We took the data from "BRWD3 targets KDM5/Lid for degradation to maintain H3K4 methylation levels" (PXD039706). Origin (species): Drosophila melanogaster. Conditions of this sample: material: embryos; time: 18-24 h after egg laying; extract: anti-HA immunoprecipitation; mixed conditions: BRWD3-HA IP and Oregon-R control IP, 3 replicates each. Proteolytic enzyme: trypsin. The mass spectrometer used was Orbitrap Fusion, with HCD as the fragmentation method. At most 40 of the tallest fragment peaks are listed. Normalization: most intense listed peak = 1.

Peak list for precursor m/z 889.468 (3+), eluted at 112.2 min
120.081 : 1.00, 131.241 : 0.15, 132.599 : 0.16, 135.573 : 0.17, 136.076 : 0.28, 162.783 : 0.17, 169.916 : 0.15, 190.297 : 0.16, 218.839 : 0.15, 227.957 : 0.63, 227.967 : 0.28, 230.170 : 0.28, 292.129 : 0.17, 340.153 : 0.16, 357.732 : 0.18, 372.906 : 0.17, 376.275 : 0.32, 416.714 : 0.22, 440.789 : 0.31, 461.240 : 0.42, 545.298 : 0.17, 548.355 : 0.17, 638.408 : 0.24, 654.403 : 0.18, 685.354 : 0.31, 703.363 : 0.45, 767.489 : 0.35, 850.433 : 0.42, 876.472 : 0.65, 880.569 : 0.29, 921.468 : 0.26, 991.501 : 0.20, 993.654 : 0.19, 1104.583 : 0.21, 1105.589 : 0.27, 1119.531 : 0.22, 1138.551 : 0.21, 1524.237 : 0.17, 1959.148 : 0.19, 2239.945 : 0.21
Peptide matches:
#1 [+229.1629]-SPMASFAESVLNVIDGPITWFR (confidence 90%)
Elemental formula: C120[13C]4H189N28[15N]O34S
Monoisotopic mass: 2665.3777 Da
Explained intensity: 41%
Backbone bonds with an ion: 7 of 21
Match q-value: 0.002
Measured neutral mass: 2665.382 Da
What each peak is: F immonium = 120.081; tag ion = 230.170; b3 = 545.298; b5-H2O = 685.354; b5 = 703.363; b6 = 850.433; y7 = 876.472; b7 = 921.468; y8 = 991.501; y9 = 1104.583; y9 isotope = 1105.589; b9-H2O = 1119.531